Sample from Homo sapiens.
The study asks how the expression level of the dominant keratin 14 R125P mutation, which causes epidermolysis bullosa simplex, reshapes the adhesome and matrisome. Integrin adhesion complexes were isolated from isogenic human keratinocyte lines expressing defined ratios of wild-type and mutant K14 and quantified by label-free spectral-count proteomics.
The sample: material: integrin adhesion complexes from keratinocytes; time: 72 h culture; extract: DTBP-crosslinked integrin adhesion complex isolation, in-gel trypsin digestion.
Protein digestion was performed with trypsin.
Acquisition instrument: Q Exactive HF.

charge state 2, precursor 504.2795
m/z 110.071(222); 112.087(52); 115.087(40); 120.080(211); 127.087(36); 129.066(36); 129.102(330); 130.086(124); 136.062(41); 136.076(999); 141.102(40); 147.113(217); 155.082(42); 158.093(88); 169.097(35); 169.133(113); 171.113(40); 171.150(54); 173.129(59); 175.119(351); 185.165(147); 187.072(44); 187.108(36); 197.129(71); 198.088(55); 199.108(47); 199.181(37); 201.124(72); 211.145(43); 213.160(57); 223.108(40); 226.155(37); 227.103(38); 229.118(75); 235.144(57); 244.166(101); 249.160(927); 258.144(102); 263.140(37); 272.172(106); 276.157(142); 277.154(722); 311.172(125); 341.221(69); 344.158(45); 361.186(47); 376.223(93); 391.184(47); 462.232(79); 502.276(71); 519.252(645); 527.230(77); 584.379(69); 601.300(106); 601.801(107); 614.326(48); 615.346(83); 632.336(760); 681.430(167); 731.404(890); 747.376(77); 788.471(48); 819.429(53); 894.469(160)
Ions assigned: 175.119: y_1 +R | 361.186: y_3 +GE | 462.232: y_4 +T | 519.252: y_5 +G | 632.336: y_6 +I | 731.404: y_7 +V | 894.469: y_8 +Y | 277.154: b_2 +LY | 376.223: b_3 +V | 158.093: y_1-NH3 | 344.158: y_3-NH3 | 223.108: y_4-NH3^2 | 614.326: y_6-H2O | 249.160: a_2 | 171.113: int(IG) | 185.165: int(VI-CO) | 187.072: int(GE) | 213.160: int(VI) | 235.144: int(YV-CO) | 263.140: int(YV) | 112.087: Imm-R-NH3 | 136.076: Imm-Y
Call: LYVIGTGER (confidence 99%)
Mods: none
Molecular formula: C45H74N12O14
Calculated monoisotopic mass: 1006.5447 Da
Explained intensity: 63%
Backbone bonds with an ion: 7 of 8
From protein: NudC domain-containing protein 1 (NUDCD1, Q96RS6)
Location: 136-144
Organism: Homo sapiens
Measured neutral mass: 1006.544 Da
Stretches of unproven order: G7-E8